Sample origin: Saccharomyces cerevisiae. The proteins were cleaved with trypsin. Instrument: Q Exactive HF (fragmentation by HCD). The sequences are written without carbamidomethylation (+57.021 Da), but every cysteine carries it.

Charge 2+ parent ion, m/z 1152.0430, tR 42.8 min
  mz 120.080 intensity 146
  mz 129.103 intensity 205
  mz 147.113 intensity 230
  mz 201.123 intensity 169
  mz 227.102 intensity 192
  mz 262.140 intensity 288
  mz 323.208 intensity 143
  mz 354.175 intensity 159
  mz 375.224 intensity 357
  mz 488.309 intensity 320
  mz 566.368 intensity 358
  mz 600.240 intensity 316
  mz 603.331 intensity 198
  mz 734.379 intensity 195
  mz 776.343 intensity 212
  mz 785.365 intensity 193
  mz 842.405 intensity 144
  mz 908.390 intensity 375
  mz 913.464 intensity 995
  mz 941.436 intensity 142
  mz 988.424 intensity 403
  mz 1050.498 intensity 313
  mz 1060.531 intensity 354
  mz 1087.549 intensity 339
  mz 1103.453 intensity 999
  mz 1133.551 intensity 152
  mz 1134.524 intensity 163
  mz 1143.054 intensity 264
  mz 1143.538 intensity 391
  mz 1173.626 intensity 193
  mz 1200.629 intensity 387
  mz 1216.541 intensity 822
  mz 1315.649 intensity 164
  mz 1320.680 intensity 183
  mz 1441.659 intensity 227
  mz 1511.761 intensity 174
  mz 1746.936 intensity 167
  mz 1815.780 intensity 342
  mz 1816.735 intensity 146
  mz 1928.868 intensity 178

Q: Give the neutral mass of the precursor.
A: Evaluating 2 × (m/z − 1.00728) gives 2302.071 Da.

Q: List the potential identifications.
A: WGNFDRPDDLPQQMDILDK
Posterior probability: 99%
Not ruled out: -

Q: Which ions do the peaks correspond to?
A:
1103.453  b9
1216.541  b10
988.424  b8
1143.538  p-NH3²⁺
1200.629  y10
908.390  b15²⁺
375.224  y3
1815.780  b15
1087.549  y9
488.309  y4
1050.498  y18-NH3²⁺
262.140  y2
1143.054  p-H2O²⁺
147.113  y1
1441.659  b12
776.343  b6
129.103  y1-H2O
603.331  y5
734.379  y6
785.365  b13²⁺
1928.868  b16
1315.649  y11
354.175  int. PQQ
120.080  F immonium